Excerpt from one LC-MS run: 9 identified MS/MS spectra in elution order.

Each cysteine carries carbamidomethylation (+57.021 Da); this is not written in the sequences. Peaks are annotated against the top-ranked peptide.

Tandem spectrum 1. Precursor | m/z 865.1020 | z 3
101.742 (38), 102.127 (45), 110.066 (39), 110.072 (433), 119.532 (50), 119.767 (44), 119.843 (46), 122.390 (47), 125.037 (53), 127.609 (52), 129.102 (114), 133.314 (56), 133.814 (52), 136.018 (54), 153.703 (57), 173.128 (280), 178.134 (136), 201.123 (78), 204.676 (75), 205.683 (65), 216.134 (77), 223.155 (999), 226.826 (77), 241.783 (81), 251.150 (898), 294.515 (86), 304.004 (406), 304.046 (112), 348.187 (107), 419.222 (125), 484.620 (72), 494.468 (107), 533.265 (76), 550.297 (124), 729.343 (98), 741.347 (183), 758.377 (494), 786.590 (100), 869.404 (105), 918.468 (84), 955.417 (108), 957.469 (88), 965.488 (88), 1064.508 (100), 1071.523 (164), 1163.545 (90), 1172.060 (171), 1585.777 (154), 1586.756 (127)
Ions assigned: 348.187 -> y3, 419.222 -> y4, 533.265 -> y5, 758.377 -> y7, 957.469 -> y9, 1071.523 -> y10, 741.347 -> y14 2+, 1172.060 -> y22 2+, 251.150 -> b2, 918.468 -> b17 2+, 129.102 -> y1-H2O, 216.134 -> y2-H2O, 869.404 -> y8-NH3, 1064.508 -> y20-NH3 2+, 1163.545 -> y22-NH3 2+, 223.155 -> a2, 550.297 -> int(PTHTL), 110.072 -> imm. H
Likeliest peptide: HLPTHTLIAQDSAHNAQPQNANSK
Estimated confidence: 90%

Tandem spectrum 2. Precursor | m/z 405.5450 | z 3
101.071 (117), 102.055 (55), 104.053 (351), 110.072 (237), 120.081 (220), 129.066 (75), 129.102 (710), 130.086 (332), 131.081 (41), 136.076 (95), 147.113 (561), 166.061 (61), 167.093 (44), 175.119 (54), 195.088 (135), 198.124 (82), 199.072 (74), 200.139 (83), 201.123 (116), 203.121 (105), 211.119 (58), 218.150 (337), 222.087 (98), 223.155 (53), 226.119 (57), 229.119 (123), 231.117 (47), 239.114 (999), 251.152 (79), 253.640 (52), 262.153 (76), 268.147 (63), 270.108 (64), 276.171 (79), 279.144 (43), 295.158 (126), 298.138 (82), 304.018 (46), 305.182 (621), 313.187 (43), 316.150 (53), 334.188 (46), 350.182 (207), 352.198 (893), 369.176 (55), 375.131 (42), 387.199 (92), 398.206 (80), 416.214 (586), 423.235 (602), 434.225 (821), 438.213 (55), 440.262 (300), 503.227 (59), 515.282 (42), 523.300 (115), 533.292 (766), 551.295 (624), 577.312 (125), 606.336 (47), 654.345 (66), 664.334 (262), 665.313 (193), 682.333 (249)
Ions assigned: 147.113 -> y1, 218.150 -> y2, 305.182 -> y3, 434.225 -> y4, 533.292 -> y5, 664.334 -> y6, 239.114 -> b2, 352.198 -> b3, 423.235 -> b4, 551.295 -> b5, 682.333 -> b6, 129.102 -> y1-H2O, 130.086 -> y1-NH3, 200.139 -> y2-H2O, 201.123 -> y2-NH3, 416.214 -> y4-H2O, 515.282 -> y5-H2O, 334.188 -> b3-H2O, 665.313 -> b6-NH3, 211.119 -> a2, 523.300 -> a5, 203.121 -> int(MV-CO), 223.155 -> int(HI-CO), 229.119 -> int(VE), 231.117 -> int(MV), 251.152 -> int(HI), 298.138 -> int(VES-H2O), 313.187 -> int(IAQ), 316.150 -> int(VES), 101.071 -> imm. Q, 102.055 -> imm. E, 104.053 -> imm. M, 110.072 -> imm. H
Likeliest peptide: THIAQMVESAK
Estimated confidence: 99%

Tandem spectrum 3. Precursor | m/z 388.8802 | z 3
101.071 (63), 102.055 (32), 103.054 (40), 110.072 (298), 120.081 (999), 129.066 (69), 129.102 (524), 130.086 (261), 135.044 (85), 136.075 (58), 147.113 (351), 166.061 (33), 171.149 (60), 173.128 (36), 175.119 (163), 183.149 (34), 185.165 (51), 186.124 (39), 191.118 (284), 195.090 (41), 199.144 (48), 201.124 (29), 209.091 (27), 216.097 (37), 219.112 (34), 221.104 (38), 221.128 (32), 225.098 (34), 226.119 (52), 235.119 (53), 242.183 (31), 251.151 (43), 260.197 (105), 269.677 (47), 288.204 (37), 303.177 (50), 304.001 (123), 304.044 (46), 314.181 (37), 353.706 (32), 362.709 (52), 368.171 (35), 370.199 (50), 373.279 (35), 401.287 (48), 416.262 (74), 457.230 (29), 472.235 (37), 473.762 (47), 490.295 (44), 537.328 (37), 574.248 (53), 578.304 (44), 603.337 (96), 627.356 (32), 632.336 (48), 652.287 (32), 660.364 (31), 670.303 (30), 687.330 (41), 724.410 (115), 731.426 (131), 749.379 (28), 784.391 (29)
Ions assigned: 147.113 -> y1, 260.197 -> y2, 373.279 -> y3, 603.337 -> y5, 731.426 -> y6, 473.762 -> y8 2+, 219.112 -> b2, 129.102 -> y1-H2O, 130.086 -> y1-NH3, 242.183 -> y2-H2O, 191.118 -> a2, 216.097 -> int(TN), 457.230 -> int(DDII), 472.235 -> int(KDDI), 120.081 -> imm. F
Likeliest peptide: AFTNKDDIIK
Estimated confidence: 99%

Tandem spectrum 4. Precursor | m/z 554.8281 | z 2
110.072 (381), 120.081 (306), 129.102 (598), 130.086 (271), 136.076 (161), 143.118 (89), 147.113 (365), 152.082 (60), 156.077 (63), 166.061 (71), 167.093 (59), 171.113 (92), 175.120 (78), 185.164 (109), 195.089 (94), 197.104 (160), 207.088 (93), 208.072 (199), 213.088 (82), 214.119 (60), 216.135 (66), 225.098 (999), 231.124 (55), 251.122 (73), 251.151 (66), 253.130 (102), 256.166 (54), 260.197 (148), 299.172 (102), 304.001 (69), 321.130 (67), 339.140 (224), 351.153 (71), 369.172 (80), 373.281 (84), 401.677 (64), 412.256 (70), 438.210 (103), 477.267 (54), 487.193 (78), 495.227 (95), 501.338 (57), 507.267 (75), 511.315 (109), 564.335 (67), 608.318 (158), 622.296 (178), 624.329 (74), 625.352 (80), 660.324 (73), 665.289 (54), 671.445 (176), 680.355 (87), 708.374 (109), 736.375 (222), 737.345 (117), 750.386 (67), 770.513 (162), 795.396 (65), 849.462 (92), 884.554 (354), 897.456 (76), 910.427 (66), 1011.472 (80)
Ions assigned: 147.113 -> y1, 260.197 -> y2, 373.281 -> y3, 501.338 -> y4, 671.445 -> y6, 770.513 -> y7, 884.554 -> y8, 511.315 -> y9 2+, 225.098 -> b2, 339.140 -> b3, 438.210 -> b4, 495.227 -> b5, 608.318 -> b6, 736.375 -> b7, 849.462 -> b8, 129.102 -> y1-H2O, 130.086 -> y1-NH3, 207.088 -> b2-H2O, 321.130 -> b3-H2O, 197.104 -> a2, 708.374 -> a7, 143.118 -> int(GL-CO), 171.113 -> int(GL), 214.119 -> int(NV), 299.172 -> int(GLQ), 412.256 -> int(GLQL), 110.072 -> imm. H
Likeliest peptide: SHNVGLQLLK
Estimated confidence: 99%

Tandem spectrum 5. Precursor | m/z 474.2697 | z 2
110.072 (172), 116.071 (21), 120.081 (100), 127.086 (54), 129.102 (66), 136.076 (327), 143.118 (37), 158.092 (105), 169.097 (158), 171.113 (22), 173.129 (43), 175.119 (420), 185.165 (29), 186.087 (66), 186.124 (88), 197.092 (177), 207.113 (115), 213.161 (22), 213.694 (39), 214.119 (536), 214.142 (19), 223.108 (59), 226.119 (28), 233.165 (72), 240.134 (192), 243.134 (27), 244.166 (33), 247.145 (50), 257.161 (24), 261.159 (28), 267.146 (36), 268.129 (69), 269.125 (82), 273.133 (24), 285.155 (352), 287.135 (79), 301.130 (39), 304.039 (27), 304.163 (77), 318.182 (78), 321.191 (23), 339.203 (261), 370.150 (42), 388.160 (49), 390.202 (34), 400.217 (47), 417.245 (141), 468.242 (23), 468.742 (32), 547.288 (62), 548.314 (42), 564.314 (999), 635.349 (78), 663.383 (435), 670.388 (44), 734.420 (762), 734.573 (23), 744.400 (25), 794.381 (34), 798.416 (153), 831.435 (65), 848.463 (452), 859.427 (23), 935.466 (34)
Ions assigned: 175.119 -> y1, 304.163 -> y2, 417.245 -> y3, 564.314 -> y4, 663.383 -> y5, 734.420 -> y6, 848.463 -> y7, 214.119 -> b2, 285.155 -> b3, 158.092 -> y1-NH3, 287.135 -> y2-NH3, 400.217 -> y3-NH3, 547.288 -> y4-NH3, 831.435 -> y7-NH3, 197.092 -> b2-NH3, 267.146 -> b3-H2O, 268.129 -> b3-NH3, 186.124 -> a2, 257.161 -> a3, 143.118 -> int(AV-CO), 171.113 -> int(AV), 186.087 -> int(NA), 233.165 -> int(FI-CO), 243.134 -> int(IE), 247.145 -> int(VF), 261.159 -> int(FI), 318.182 -> int(AVF), 390.202 -> int(FIE), 120.081 -> imm. F
Likeliest peptide: VNAVFIER
Estimated confidence: 99%

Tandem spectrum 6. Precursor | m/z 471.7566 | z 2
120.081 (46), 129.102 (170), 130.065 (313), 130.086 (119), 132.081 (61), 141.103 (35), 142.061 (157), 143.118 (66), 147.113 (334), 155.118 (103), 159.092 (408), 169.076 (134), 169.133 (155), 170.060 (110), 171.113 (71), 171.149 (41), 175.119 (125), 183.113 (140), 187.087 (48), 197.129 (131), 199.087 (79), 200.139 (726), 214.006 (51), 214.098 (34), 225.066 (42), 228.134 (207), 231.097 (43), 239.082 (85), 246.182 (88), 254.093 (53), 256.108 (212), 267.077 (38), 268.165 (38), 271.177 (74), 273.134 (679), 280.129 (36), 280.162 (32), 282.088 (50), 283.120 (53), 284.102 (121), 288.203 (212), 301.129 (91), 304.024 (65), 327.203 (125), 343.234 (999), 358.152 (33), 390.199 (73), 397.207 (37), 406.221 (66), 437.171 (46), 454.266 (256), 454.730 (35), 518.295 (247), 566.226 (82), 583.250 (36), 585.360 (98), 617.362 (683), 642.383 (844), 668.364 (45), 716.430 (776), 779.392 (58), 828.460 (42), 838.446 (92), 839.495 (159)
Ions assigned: 147.113 -> y1, 246.182 -> y2, 343.234 -> y3, 585.360 -> y5, 642.383 -> y6, 828.460 -> y7, 301.129 -> b2, 358.152 -> b3, 129.102 -> y1-H2O, 130.086 -> y1-NH3, 454.266 -> y4-H2O, 406.221 -> y7-NH3 2+, 283.120 -> b2-H2O, 284.102 -> b2-NH3, 583.250 -> b5-NH3, 273.134 -> a2, 397.207 -> int(GIEP), 159.092 -> imm. W
Likeliest peptide: NWGIEPVK
Estimated confidence: 99%
Probably mixed in: NLVVTELR/2 at m/z 472.28, with 175.119 -> y1, 228.134 -> b2, 288.203 -> y2, 327.203 -> b3, 518.295 -> y4, 617.362 -> y5, 716.430 -> y6

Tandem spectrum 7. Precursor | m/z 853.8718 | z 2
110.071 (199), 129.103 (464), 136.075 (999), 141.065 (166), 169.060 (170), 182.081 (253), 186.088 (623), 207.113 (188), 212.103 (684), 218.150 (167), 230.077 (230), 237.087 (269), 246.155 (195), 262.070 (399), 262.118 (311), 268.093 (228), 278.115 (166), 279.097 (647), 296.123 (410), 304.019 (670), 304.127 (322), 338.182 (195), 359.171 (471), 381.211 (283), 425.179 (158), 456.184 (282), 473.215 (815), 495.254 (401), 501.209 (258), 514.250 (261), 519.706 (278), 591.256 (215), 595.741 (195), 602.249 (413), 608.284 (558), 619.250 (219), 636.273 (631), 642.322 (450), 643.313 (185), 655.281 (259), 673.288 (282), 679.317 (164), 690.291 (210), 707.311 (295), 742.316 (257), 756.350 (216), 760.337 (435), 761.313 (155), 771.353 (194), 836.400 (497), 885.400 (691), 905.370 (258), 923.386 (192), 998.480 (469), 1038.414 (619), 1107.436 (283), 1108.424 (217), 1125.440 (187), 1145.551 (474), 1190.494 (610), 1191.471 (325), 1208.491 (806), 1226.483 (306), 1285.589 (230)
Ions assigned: 246.155 -> y2, 514.250 -> y4, 771.353 -> y6, 885.400 -> y7, 998.480 -> y8, 1145.551 -> y9, 110.071 -> imm. H
Likeliest peptide: NNEGM(+15.99)FINQEMHAR
Estimated confidence: 90%

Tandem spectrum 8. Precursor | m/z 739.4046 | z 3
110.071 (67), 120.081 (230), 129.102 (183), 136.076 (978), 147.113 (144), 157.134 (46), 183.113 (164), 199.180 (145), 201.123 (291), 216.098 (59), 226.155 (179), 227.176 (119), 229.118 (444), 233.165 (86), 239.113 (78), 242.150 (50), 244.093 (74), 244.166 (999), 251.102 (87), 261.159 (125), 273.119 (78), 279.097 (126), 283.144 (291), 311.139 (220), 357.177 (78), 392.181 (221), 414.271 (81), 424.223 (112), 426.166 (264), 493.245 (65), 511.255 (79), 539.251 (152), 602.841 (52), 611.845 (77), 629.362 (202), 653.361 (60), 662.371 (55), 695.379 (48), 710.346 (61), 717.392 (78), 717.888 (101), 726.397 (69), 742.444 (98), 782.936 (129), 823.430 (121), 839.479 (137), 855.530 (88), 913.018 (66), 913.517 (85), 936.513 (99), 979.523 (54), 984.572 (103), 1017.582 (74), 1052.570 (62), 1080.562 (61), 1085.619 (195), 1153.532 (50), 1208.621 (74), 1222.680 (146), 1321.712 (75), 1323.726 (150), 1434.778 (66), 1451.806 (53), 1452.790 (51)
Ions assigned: 147.113 -> y1, 244.166 -> y2, 414.271 -> y4, 629.362 -> y6, 742.444 -> y7, 855.530 -> y8, 984.572 -> y9, 1085.619 -> y10, 1222.680 -> y11, 611.845 -> y11 2+, 1323.726 -> y12, 662.371 -> y12 2+, 726.397 -> y13 2+, 782.936 -> y14 2+, 839.479 -> y15 2+, 913.018 -> y16 2+, 229.118 -> b2, 392.181 -> b3, 539.251 -> b4, 129.102 -> y1-H2O, 226.155 -> y2-H2O, 602.841 -> y11-H2O 2+, 653.361 -> y12-H2O 2+, 717.392 -> y13-H2O 2+, 717.888 -> y13-NH3 2+, 201.123 -> a2, 511.255 -> a4, 199.180 -> int(LI-CO), 216.098 -> int(SQ), 227.176 -> int(LI), 233.165 -> int(FL-CO), 239.113 -> int(TH), 242.150 -> int(IQ), 251.102 -> int(DY-CO), 261.159 -> int(FL), 273.119 -> int(SQG), 279.097 -> int(DY), 283.144 -> int(YF-CO), 311.139 -> int(YF), 424.223 -> int(YFL), 426.166 -> int(DYF), 110.071 -> imm. H, 120.081 -> imm. F, 136.076 -> imm. Y, 913.517 -> y16 2+ iso1
Likeliest peptide: IDYFLIQTHTELISQGLPK
Estimated confidence: 99%

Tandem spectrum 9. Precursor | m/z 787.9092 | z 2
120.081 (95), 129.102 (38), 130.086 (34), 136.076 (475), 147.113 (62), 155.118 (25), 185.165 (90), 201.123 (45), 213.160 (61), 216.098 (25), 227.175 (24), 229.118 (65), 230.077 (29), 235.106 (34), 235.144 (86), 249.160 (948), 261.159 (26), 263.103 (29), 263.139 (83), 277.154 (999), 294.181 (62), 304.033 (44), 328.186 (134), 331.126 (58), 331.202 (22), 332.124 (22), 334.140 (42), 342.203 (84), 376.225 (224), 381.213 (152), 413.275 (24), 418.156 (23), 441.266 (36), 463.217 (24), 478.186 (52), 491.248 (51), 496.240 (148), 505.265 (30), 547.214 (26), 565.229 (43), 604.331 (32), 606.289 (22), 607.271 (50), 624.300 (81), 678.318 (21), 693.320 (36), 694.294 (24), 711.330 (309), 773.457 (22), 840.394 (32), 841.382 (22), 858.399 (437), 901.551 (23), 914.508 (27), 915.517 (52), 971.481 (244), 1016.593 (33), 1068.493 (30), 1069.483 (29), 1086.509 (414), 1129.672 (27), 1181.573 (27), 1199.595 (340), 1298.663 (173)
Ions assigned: 147.113 -> y1, 294.181 -> y2, 381.213 -> y3, 496.240 -> y4, 624.300 -> y5, 711.330 -> y6, 858.399 -> y7, 971.481 -> y8, 1086.509 -> y9, 1199.595 -> y10, 1298.663 -> y11, 277.154 -> b2, 376.225 -> b3, 604.331 -> b5, 129.102 -> y1-H2O, 130.086 -> y1-NH3, 606.289 -> y5-H2O, 607.271 -> y5-NH3, 693.320 -> y6-H2O, 840.394 -> y7-H2O, 1068.493 -> y9-H2O, 1069.483 -> y9-NH3, 1181.573 -> y10-H2O, 249.160 -> a2, 185.165 -> int(VL-CO), 201.123 -> int(LD-CO), 213.160 -> int(VL), 216.098 -> int(SQ), 229.118 -> int(LD), 235.106 -> int(FS), 235.144 -> int(YV-CO), 261.159 -> int(IF), 263.139 -> int(YV), 328.186 -> int(VLD), 331.126 -> int(SQD), 342.203 -> int(LDI), 418.156 -> int(SQDS), 463.217 -> int(DIFS), 491.248 -> int(YVLD), 120.081 -> imm. F, 136.076 -> imm. Y
Likeliest peptide: LYVLDIFSQDSFK
Estimated confidence: 99%

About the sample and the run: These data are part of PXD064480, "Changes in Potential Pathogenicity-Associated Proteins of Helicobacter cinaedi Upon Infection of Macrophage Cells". The sample under study is from Helicobacter cinaedi CCUG 18818 = ATCC BAA-847. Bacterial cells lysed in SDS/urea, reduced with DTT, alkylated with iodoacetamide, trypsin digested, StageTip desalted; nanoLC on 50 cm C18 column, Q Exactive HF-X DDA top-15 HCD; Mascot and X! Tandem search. The sample: strain: ATCC BAA-847. The proteins underwent trypsin digestion.